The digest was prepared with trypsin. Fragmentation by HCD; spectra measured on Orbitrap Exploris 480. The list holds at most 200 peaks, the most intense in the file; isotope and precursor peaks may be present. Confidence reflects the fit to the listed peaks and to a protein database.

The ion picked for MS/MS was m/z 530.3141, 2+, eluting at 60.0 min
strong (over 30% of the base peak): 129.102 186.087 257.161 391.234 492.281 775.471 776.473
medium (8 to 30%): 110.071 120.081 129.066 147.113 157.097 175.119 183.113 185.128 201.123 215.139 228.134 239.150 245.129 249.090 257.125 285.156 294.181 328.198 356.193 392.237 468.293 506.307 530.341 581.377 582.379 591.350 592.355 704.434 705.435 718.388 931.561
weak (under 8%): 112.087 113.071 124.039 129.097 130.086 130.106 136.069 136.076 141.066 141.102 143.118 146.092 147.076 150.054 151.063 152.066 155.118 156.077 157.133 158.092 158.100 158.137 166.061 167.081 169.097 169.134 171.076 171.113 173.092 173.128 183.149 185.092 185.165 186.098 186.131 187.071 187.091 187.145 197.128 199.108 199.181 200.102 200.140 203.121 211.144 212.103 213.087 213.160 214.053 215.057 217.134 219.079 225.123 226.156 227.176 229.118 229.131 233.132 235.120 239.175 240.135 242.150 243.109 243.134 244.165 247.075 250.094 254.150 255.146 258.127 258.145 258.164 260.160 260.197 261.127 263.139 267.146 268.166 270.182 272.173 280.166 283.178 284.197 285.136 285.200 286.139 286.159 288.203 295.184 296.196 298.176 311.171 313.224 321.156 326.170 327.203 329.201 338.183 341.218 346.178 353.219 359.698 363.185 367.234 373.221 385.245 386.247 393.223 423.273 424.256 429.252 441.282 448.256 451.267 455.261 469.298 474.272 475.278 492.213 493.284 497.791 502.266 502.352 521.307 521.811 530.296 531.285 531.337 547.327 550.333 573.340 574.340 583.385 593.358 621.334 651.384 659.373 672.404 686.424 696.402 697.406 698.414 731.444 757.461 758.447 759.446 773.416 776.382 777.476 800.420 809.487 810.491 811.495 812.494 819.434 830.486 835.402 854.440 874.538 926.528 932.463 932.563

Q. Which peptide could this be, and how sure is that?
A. GAGVAIVTPFK
Confidence: 99%

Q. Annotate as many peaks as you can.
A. 120.081 (imm. F) | 129.066 (b2) | 129.102 (y1-18) | 130.086 (y1-17) | 130.106 (y1-18 13C) | 143.118 (internal VA-28) | 147.113 (y1) | 157.097 (internal GV) | 157.133 (internal AI-28) | 158.092 (a3) | 158.100 (internal GV 13C) | 158.137 (internal AI-28 13C) | 171.113 (internal VA) | 173.128 (internal VT-28) | 183.113 (internal VT-18) | 185.128 (internal AI) | 185.165 (internal IV-28) | 186.087 (b3) | 199.108 (internal TP) | 201.123 (internal VT) | 213.160 (internal IV) | 217.134 (internal PF-28) | 228.134 (internal AGV) | 245.129 (internal PF) | 257.161 (a4) | 258.164 (a4 13C) | 267.146 (b4-18) | 280.166 (internal VTP-18) | 284.197 (internal VAI) | 285.156 (b4) | 285.200 (internal VAI 13C) | 286.159 (b4 13C) | 294.181 (y2) | 295.184 (y2 13C) | 298.176 (internal VTP) | 328.198 (a5) | 329.201 (a5 13C) | 338.183 (b5-18) | 341.218 (internal GVAI) | 346.178 (internal TPF) | 356.193 (b5) | 373.221 (y3-18) | 385.245 (internal AIVT) | 386.247 (internal AIVT 13C) | 391.234 (y3) | 392.237 (y3 13C) | 451.267 (b6-18) | 474.272 (y4-18) | 475.278 (y4-18 13C) | 492.281 (y4) | 493.284 (y4 13C) | 521.307 (precursor-18^2) | 521.811 (precursor-18^2 13C) | 550.333 (b7-18) | 573.340 (y5-18) | 574.340 (y5-18 13C) | 591.350 (y5) | 592.355 (y5 13C) | 593.358 (y5 13C2) | 651.384 (b8-18) | 686.424 (y6-18) | 704.434 (y6) | 705.435 (y6 13C) | 757.461 (y7-18) | 758.447 (y7-17) | 775.471 (y7) | 776.473 (y7 13C) | 777.476 (y7 13C2) | 874.538 (y8) | 931.561 (y9) | 932.563 (y9 13C)
Probably mixed in: ELTPDLAFR, charge 2, m/z 531.29; its peaks: 175.119 (y1) | 243.134 (b2) | 393.223 (y3) | 506.307 (y4) | 621.334 (y5) | 718.388 (y6) | 819.434 (y7)